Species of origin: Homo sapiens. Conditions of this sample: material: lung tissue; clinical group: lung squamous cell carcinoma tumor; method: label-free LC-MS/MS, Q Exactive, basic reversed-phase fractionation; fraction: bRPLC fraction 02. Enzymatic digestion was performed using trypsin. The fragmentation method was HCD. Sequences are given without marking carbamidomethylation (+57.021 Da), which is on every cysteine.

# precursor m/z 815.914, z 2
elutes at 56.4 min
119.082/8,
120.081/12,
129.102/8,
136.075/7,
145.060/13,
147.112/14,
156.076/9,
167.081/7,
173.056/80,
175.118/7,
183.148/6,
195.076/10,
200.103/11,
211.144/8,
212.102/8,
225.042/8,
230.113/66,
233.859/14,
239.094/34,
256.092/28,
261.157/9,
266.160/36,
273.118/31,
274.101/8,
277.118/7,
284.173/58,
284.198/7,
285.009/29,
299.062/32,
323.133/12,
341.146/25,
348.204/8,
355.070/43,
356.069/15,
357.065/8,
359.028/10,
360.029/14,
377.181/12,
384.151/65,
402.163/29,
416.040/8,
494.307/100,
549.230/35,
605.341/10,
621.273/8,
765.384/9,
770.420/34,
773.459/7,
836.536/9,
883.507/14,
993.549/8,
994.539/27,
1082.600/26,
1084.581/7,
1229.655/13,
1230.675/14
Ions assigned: 120.081 = F immonium; 129.102 = y1-H2O; 145.060 = a1; 147.112 = y1; 173.056 = b1; 183.148 = PL-CO internal; 200.103 = AQ internal; 211.144 = PL internal; 212.102 = TQ-H2O internal; 230.113 = TQ internal; 256.092 = b2-H2O; 266.160 = y2-H2O; 274.101 = b2; 277.118 = FE internal; 284.173 = y2; 348.204 = PLH internal; 377.181 = TQF internal; 384.151 = b3-H2O; 402.163 = b3; 494.307 = y4; 549.230 = b4; 605.341 = y5-H2O; 770.420 = y6; 883.507 = y7; 993.549 = y8-H2O; 994.539 = y8-NH3; 1082.600 = y9; 1229.655 = y10
Match: [+43.0058]-ETQFAQIFEPLHK
Reliability: 99%
Elemental formula: C75H111N19O22
Share of listed intensity explained: 65%
Bonds covered: 9 of 12
Protein's organism: Homo sapiens
Order not shown by the fragments: A5-Q6, F8-E9, P10-L11